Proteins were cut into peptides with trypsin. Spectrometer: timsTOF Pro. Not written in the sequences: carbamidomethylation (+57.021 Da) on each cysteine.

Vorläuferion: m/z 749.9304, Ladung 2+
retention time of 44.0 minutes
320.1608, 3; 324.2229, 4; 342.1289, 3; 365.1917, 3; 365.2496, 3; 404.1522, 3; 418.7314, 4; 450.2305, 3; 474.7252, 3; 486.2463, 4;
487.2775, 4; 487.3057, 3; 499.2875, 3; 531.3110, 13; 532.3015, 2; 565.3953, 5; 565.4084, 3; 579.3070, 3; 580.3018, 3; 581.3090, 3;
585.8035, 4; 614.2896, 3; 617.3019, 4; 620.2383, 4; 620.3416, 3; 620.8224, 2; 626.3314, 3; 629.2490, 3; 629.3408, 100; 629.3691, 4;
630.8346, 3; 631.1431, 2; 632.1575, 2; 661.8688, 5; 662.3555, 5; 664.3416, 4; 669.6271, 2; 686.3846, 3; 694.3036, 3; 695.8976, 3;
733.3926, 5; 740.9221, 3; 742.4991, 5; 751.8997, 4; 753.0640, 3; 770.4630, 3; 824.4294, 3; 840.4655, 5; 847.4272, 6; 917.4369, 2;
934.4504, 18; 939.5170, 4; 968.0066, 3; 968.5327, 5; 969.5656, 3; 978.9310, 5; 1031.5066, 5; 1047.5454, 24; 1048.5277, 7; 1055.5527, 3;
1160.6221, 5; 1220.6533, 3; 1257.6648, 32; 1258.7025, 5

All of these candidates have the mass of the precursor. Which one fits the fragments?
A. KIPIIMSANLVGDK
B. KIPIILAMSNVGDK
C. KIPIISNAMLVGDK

(C)
A count of matched b and y ions gives 7 for A, 6 for B and 10 for C.

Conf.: almost certain, 99%
Fragment assignments:
y5	531.3110
b5	565.4084
y12-H2O++	620.3416
y12-NH3++	620.8224
y12++	629.3408
y6	662.3555
y7	733.3926
precursor-H2O++	740.9221
y8	847.4272
y9-NH3	917.4369
y9	934.4504
y10	1047.5454
y11	1160.6221
y12	1257.6648